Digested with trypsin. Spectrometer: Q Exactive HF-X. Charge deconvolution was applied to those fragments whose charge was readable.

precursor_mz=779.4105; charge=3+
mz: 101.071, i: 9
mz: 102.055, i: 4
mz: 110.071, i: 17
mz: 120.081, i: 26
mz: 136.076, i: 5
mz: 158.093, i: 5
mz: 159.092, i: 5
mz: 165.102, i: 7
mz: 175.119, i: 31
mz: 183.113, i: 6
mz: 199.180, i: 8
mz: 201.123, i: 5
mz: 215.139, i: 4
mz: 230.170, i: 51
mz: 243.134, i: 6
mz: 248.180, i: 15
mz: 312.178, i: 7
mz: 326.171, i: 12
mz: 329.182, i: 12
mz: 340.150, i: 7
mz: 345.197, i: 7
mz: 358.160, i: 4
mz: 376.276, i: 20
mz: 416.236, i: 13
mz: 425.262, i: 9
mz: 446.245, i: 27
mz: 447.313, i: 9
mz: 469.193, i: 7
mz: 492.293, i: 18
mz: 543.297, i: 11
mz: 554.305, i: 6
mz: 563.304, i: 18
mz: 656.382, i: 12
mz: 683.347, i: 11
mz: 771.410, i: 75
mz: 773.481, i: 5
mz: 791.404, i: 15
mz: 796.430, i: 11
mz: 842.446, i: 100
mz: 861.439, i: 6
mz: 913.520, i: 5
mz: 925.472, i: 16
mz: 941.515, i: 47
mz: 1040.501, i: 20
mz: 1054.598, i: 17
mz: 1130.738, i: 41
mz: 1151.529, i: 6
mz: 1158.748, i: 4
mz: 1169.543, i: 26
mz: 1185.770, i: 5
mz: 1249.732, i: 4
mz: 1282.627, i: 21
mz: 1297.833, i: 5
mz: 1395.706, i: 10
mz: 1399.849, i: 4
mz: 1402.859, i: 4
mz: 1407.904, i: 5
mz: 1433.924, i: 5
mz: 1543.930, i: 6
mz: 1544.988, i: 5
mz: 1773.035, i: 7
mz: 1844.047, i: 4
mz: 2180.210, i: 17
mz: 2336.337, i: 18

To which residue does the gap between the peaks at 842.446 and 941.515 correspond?
Gap 99.069: valine (V), residue mass 99.068.

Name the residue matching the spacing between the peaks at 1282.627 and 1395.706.
For a gap of 113.079, the match is leucine or isoleucine (L/I), with residue mass 113.084.

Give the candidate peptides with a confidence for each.
1. (tmt)-SEPLDAVLIEDELEELHR (confidence 99%)

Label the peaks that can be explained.
175.119 [y1], 312.178 [y2], 425.262 [y3], 554.305 [y4], 683.347 [y5], 796.430 [y6], 925.472 [y7], 1040.501 [y8], 1169.543 [y9], 1282.627 [y10], 1395.706 [y11], 446.245 [b2], 543.297 [b3], 656.382 [b4], 771.410 [b5], 842.446 [b6], 941.515 [b7], 1054.598 [b8], 158.093 [y1-NH3], 1151.529 [y9-H2O], 913.520 [a7], 215.139 [IE-CO internal], 243.134 [IE internal], 326.171 [PLD internal], 340.150 [IED-H2O internal], 358.160 [IED internal], 102.055 [imm E], 110.071 [imm H], 230.170 [intact tag]

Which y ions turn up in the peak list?
y1, y2, y3, y4, y5, y6, y7, y8, y9, y10 and y11.

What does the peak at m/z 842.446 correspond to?
mz=842.446; ion=b6; description=the first 6 residues (SEPLDA), charge 1+

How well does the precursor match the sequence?
We calculate m/z 779.4109, so the error is -0.6 ppm.

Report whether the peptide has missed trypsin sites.
Missed sites: 0.